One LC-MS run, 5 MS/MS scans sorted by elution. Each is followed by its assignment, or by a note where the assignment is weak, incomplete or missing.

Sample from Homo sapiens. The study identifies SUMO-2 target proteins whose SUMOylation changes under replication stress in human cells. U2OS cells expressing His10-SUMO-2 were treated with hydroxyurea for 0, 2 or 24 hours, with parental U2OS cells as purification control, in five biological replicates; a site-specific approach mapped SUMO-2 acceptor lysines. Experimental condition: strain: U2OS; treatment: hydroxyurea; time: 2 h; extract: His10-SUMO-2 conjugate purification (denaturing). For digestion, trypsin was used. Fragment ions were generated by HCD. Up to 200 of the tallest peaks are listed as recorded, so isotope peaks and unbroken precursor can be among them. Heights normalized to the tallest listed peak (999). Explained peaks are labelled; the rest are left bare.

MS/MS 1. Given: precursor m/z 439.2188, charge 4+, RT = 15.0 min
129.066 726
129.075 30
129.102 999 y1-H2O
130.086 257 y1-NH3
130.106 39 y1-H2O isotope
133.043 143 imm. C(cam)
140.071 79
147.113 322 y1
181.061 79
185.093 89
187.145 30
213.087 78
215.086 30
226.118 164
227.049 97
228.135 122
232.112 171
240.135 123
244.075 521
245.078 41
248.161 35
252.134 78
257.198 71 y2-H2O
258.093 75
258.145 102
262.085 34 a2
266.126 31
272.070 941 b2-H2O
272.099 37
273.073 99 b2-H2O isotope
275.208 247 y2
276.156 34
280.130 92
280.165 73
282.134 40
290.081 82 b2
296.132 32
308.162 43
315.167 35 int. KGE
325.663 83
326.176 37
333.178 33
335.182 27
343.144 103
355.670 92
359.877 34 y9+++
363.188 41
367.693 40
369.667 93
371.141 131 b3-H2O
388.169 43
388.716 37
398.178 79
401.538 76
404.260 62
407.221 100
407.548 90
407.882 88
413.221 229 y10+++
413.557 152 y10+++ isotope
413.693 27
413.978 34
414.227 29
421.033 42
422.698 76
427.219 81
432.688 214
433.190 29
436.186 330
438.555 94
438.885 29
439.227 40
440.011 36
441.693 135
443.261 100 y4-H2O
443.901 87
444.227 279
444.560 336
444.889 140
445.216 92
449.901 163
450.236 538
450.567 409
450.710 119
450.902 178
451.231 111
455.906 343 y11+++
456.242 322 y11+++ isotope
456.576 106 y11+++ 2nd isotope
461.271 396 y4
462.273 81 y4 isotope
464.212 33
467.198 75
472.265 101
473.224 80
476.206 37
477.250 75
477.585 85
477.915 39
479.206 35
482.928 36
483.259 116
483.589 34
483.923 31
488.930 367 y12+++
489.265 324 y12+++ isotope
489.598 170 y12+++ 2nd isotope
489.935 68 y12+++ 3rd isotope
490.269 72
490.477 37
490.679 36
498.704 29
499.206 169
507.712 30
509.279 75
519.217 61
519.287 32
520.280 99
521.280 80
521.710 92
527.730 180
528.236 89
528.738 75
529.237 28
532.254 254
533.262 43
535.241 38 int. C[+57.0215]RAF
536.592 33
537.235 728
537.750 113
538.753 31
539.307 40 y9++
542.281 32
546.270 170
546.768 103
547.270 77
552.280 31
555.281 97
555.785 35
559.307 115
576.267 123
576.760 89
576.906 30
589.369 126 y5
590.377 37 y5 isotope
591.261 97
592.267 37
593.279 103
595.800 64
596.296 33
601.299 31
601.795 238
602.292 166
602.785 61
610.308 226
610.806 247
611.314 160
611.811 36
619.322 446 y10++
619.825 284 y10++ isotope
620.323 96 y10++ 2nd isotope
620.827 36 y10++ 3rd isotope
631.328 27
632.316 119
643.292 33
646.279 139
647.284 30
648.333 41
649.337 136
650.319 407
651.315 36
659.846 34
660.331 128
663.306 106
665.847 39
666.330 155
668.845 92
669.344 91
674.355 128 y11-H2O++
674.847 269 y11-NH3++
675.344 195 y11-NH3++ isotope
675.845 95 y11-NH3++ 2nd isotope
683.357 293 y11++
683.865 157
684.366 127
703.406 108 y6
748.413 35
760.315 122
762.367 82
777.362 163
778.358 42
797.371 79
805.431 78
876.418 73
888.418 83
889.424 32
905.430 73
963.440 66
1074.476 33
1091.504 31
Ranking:
1. EC[+57.0215]VQC[+57.0215]RAFNKGEKK (secure, 99%)
Elemental formula: C72H120N24O23S2
Precursor mass error: +3.5 ppm
Cleavages seen: 9 of 13
Protein: Integrin beta-1 (ITGB1, P05556)
Location: 645-658
Residues the ladder does not order: E1-C2, R6-F8, G11-E12

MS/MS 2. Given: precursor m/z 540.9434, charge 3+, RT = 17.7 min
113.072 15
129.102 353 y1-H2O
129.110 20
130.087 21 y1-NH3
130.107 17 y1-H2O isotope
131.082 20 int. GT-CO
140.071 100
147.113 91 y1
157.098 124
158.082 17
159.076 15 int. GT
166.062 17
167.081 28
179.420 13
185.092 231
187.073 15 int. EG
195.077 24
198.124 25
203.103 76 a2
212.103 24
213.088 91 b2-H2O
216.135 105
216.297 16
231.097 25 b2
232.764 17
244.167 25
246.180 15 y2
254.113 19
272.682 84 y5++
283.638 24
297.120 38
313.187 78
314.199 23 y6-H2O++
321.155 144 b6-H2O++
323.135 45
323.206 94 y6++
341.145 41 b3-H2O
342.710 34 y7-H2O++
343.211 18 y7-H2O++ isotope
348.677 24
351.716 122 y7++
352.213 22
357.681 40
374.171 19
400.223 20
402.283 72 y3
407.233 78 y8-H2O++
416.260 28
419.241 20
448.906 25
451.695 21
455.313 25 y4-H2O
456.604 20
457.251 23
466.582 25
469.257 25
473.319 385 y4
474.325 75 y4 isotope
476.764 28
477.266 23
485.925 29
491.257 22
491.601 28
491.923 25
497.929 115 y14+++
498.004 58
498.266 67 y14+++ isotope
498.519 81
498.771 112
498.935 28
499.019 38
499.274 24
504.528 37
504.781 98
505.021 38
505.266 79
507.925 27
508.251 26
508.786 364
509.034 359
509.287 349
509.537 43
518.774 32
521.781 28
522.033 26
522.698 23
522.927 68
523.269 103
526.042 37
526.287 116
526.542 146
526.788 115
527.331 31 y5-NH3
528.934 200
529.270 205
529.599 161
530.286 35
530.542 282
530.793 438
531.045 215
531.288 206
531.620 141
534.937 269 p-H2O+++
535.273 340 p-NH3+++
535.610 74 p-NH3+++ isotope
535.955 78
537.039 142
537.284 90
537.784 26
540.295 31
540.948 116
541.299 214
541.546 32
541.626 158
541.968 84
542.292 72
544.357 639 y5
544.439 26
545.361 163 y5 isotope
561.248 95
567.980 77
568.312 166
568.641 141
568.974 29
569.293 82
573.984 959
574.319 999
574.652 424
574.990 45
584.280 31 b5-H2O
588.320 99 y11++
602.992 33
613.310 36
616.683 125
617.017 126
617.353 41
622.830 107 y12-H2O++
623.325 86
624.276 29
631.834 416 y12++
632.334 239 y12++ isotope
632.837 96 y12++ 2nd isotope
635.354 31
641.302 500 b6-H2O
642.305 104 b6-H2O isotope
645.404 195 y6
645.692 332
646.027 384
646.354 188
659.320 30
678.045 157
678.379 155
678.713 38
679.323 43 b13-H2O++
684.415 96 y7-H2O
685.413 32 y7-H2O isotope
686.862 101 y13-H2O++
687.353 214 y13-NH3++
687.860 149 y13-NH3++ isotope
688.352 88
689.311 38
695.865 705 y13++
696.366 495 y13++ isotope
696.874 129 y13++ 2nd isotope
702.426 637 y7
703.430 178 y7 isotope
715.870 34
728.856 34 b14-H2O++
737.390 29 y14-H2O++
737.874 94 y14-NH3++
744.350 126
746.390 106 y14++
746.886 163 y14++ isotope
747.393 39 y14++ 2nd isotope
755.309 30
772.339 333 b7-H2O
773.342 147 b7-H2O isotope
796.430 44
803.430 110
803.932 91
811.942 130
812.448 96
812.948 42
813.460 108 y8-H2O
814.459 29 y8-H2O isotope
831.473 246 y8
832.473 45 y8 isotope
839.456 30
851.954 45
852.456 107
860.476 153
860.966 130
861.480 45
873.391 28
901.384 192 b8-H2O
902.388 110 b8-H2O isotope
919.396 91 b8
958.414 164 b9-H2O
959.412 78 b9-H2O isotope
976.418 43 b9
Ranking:
1. ETQSRGMEGTAARVK (secure, 99%)
Elemental formula: C64H113N23O24S
Precursor mass error: +2.1 ppm
Cleavages seen: 12 of 14
Protein: Chromosome-associated kinesin KIF4A (KIF4A, O95239)
Location: 730-744
Residues the ladder does not order: R5-M7

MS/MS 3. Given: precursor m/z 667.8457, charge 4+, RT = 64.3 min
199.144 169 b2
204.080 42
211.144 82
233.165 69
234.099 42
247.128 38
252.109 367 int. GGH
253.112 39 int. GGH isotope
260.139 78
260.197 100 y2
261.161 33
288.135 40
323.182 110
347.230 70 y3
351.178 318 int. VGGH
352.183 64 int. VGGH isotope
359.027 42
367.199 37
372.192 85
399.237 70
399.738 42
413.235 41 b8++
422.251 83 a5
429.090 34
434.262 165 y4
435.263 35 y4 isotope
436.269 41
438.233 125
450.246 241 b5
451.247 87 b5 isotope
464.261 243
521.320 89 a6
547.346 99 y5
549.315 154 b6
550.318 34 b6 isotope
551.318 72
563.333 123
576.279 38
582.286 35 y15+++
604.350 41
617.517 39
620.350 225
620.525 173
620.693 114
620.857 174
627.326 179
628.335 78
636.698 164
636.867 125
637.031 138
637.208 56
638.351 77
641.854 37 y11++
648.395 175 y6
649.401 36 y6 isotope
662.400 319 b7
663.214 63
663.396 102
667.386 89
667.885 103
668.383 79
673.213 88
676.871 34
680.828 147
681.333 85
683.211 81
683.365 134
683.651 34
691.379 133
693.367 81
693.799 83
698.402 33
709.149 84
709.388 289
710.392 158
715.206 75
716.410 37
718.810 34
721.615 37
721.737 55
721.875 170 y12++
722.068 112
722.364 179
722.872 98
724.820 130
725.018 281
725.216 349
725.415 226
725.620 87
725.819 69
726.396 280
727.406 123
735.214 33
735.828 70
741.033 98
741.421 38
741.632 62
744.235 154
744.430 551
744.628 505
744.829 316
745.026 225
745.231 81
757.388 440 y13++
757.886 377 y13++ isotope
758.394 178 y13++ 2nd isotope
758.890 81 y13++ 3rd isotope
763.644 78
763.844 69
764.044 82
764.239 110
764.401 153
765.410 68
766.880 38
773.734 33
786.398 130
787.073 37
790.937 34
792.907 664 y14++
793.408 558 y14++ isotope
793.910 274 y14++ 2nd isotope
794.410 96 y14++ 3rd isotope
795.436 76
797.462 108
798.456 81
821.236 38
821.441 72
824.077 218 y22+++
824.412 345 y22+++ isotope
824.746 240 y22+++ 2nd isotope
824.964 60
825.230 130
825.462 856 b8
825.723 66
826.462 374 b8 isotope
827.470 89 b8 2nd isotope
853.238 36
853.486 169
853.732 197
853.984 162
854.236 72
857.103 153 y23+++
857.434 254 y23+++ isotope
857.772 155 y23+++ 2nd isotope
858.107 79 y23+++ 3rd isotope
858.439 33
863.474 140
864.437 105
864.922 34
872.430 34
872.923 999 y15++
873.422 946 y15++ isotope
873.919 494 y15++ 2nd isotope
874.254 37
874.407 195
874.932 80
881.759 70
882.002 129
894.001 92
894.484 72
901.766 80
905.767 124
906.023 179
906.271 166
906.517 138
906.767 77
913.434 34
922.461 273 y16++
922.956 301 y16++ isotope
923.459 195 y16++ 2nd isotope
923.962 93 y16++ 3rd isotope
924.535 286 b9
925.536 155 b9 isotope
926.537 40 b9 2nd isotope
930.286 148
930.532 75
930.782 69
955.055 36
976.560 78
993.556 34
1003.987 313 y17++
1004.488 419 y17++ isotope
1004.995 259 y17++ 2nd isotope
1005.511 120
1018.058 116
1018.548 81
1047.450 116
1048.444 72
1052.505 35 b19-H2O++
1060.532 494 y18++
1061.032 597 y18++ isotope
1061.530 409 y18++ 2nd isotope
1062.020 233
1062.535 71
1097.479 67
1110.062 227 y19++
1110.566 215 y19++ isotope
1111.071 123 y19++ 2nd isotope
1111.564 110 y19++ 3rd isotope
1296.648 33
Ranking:
1. VVGGHVLYVC[+57.0215]AAC[+57.0215]ERSYVTLSSLK (secure, 99%)
Elemental formula: C117H190N32O35S2
Precursor mass error: +0.9 ppm
Cleavages seen: 16 of 23
Protein: Zinc finger and BTB domain-containing protein 4 (ZBTB4, Q9P1Z0)
Location: 302-325
Residues the ladder does not order: G3-H5, E14-V18, L23-K24

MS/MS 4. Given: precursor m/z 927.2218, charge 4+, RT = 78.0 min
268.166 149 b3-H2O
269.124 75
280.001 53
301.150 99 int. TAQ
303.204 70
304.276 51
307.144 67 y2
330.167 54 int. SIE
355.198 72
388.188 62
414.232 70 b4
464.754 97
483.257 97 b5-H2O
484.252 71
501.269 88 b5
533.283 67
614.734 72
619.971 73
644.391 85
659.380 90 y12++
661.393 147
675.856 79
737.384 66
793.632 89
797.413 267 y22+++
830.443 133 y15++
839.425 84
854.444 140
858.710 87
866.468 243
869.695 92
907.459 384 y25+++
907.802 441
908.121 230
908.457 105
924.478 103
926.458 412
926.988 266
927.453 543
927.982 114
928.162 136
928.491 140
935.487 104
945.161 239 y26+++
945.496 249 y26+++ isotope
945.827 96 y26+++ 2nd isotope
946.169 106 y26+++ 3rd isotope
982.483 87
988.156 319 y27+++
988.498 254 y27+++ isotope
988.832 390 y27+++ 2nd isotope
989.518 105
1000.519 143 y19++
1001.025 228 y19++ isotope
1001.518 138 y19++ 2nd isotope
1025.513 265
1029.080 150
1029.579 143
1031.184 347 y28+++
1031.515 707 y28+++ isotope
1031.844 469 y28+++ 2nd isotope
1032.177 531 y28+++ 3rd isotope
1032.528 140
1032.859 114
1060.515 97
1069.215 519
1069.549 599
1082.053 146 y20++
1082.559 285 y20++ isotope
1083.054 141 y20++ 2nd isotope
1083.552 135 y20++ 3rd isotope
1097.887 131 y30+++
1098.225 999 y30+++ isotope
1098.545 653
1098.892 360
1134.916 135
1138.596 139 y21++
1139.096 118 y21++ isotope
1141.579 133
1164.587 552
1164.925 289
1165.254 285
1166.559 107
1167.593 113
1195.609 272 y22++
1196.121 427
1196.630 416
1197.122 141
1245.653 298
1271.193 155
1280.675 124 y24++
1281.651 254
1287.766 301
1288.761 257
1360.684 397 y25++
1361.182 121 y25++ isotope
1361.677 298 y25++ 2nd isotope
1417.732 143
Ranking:
1. ITAQSIEELC[+57.0215]AVNLYGPDAQVDRSRLAAVVSAC[+57.0215]K isolated at M+1 (favoured, 70%)
2. ITAQSIEELC[+57.0215]AVN[+0.9840]LYGPDAQVDRSRLAAVVSAC[+57.0215]K (outside chance, 20%)
Protein: DNA-dependent protein kinase catalytic subunit (PRKDC, P78527)
Location: 1423-1456

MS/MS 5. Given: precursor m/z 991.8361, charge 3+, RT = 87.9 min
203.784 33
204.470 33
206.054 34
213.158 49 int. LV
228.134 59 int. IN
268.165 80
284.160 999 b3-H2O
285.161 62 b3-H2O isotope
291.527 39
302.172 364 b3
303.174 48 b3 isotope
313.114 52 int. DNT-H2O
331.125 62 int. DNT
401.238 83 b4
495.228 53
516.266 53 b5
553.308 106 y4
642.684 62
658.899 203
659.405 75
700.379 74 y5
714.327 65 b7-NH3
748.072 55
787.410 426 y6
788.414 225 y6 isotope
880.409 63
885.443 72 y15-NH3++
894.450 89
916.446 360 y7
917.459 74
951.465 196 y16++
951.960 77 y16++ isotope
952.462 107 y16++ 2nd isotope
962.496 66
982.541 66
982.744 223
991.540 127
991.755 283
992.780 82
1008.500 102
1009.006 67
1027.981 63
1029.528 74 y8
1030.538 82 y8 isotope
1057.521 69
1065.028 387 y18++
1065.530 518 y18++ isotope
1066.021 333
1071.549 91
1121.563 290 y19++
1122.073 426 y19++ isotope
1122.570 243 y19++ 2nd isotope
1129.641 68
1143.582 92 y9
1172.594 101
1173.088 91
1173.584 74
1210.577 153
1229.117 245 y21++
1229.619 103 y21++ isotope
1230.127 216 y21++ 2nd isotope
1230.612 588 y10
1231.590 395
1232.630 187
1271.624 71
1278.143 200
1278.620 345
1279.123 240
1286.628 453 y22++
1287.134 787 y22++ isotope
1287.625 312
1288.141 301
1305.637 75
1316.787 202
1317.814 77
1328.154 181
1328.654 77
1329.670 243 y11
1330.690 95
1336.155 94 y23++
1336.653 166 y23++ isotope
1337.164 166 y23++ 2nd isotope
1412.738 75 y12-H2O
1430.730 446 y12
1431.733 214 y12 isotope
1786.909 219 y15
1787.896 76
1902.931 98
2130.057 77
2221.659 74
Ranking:
1. STLVDNTINLDENLTVSNIESFYSRK isolated at M+1 (probable, 90%)
Elemental formula: C128H206N34O47
Cleavages seen: 16 of 25
Protein: Probable helicase senataxin (SETX, Q7Z333)
Location: 802-827
Residues the ladder does not order: S1-L3, N6-T7, N9-L10, E12-L14, Y23-K26